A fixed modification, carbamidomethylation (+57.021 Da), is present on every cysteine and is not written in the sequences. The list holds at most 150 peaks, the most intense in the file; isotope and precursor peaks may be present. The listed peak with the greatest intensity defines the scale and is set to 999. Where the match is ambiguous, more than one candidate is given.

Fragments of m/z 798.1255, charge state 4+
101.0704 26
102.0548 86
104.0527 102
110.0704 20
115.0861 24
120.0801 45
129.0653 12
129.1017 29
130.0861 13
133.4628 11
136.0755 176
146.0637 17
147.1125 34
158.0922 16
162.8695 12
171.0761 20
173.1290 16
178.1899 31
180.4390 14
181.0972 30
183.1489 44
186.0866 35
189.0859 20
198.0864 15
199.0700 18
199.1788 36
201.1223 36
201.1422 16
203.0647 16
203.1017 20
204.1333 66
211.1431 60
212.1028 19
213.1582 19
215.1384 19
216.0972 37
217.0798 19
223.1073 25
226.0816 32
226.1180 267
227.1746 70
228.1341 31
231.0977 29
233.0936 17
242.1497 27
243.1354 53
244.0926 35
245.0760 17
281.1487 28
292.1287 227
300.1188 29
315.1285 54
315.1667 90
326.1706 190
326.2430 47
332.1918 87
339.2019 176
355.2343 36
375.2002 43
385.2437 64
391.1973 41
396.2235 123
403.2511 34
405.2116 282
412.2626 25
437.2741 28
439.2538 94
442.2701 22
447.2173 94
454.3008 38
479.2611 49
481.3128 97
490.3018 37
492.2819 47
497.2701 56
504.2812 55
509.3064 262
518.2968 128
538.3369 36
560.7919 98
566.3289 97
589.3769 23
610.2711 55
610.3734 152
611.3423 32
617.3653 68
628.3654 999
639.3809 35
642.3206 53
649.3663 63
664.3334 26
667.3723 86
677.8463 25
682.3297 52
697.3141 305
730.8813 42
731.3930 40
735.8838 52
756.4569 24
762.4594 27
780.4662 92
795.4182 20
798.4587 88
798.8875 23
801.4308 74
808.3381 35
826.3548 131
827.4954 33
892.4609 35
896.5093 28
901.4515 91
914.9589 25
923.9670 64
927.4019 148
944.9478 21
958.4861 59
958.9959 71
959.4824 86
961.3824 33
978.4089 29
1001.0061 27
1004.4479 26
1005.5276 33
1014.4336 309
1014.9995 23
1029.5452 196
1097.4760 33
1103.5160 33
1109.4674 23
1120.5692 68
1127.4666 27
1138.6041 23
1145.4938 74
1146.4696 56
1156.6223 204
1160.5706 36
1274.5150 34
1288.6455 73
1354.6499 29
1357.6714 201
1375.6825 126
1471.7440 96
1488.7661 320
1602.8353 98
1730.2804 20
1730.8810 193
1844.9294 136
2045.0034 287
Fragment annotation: 101.0704 -> immonium Q, 102.0548 -> immonium E, 104.0527 -> immonium M, 120.0801 -> immonium F, 129.1017 -> y1-H2O+, 130.0861 -> y1-NH3+, 136.0755 -> immonium Y, 147.1125 -> y1+, 204.1333 -> y2+, 315.1285 -> ENA internal, 315.1667 -> y3-NH3+, 332.1918 -> y3+, 375.2002 -> NLF internal, 447.2173 -> y4+, 697.3141 -> y6+, 735.8838 -> b13-H2O++, 756.4569 -> b6+, 801.4308 -> b14++, 808.3381 -> y7-H2O+, 826.3548 -> y7+, 827.4954 -> b7+, 896.5093 -> b8-H2O+, 927.4019 -> y8+, 958.4861 -> b17++, 958.9959 -> b17++ isotope, 1014.4336 -> y9+, 1029.5452 -> b9+, 1127.4666 -> y10-H2O+, 1274.5150 -> y11+, 1288.6455 -> b11+, 1357.6714 -> b12-H2O+, 1375.6825 -> b12+, 1471.7440 -> b13-NH3+, 1488.7661 -> b13+, 1730.8810 -> b15+, 1844.9294 -> b16+, 2045.0034 -> b18+
Match: KRPNLFASDMQSLIENAEMSTESYDQGK
Confidence: 99%
PTMs: none | Molecular formula: C134H213N37O49S2 | Calculated mass: 3188.4754 Da | Error: -0.8 ppm | Bonds covered: 19 of 27 | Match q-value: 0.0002 | Observed mass: 3188.473 Da | Residues the ladder does not order: K1-F6, S8-D9, M10-Q11, S23-Y24

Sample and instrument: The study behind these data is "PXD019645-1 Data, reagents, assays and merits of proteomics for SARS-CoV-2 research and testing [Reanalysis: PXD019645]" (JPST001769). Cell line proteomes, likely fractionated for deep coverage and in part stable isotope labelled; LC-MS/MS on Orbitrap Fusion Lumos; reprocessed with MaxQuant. Proteins were subjected to digestion with trypsin. MS instrument: Orbitrap Fusion Lumos.